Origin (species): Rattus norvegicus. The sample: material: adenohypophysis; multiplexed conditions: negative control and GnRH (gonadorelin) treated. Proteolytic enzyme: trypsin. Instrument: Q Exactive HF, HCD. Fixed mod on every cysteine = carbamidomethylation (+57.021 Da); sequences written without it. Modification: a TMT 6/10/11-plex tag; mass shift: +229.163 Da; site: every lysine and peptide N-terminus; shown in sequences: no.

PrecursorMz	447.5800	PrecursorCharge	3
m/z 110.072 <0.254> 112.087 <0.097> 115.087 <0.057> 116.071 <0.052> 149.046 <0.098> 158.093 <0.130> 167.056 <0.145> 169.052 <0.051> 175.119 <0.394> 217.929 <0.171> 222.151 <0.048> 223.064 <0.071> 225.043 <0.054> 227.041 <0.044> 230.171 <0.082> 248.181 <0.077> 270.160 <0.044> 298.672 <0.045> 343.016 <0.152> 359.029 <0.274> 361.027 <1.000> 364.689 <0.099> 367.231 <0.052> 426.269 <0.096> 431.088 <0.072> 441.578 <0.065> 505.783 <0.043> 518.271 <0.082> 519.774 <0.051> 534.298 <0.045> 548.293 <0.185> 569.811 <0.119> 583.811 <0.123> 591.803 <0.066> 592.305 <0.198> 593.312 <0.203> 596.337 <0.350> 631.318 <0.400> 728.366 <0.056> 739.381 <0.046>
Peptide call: GRP[Oxidation]GPP[Oxidation]GSAGAR
Probability correct: 75%
Could also be: nothing close
Fragment matches: 175.119 y1 | 518.271 y6 | 631.318 y7 | 728.366 y8 | 364.689 y8²⁺ | 222.151 b2²⁺ | 548.293 b10²⁺ | 583.811 b11²⁺ | 158.093 y1-NH3 | 426.269 b2-NH3 | 270.160 b3-NH3²⁺ | 596.337 b4-NH3 | 298.672 b4-NH3²⁺ | 441.578 precursor-H2O³⁺ | 112.087 R-NH3 immonium | 230.171 intact tag